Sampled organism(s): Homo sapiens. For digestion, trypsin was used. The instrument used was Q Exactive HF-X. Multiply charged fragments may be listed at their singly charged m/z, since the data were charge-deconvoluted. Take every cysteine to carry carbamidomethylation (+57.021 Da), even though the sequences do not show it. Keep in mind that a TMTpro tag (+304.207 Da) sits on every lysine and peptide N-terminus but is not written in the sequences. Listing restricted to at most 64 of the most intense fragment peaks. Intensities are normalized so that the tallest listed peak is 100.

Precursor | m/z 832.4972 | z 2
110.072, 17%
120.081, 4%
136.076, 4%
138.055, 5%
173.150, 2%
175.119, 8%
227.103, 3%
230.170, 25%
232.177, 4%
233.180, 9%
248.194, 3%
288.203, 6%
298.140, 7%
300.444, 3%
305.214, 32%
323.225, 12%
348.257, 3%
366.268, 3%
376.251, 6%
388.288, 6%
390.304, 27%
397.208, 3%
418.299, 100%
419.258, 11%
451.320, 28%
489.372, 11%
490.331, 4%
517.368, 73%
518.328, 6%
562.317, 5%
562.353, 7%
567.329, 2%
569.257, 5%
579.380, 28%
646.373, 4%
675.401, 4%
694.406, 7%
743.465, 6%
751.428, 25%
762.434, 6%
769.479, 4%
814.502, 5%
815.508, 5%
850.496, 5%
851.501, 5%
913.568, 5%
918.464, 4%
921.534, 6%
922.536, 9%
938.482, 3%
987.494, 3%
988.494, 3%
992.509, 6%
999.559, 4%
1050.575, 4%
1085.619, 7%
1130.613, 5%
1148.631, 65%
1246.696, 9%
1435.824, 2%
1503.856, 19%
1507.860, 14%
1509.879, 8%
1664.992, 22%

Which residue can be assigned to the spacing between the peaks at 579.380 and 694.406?
Gap of 115.026 observed, consistent with residue mass 115.027 for aspartate (D).

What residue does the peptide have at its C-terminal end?
It is lysine (K).

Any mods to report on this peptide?
Modifications to report: none.

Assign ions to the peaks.
451.320 y1 | 579.380 y2 | 694.406 y3 | 751.428 y4 | 850.496 y5 | 921.534 y6 | 1050.575 y7 | 1246.696 y9 | 418.299 b1 | 517.368 b2 | 743.465 b4 | 814.502 b5 | 913.568 b6 | 1085.619 b8 | 562.353 y2-NH3 | 1130.613 y8-NH3 | 390.304 a1 | 489.372 a2 | 227.103 internal PE | 298.140 internal PEA | 397.208 internal VPEA | 569.257 internal PEAVGD | 305.214 whole tag | 851.501 y5 13C

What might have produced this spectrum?
LVPEAVGDQK
Confidence: 99%

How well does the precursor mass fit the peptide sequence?
By calculation the m/z is 832.4974, which means an error of -0.2 ppm.

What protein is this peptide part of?
Cysteine--tRNA ligase, cytoplasmic (CARS1, P49589), residues 286 to 295.

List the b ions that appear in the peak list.
b1, b2, b4, b5, b6 and b8.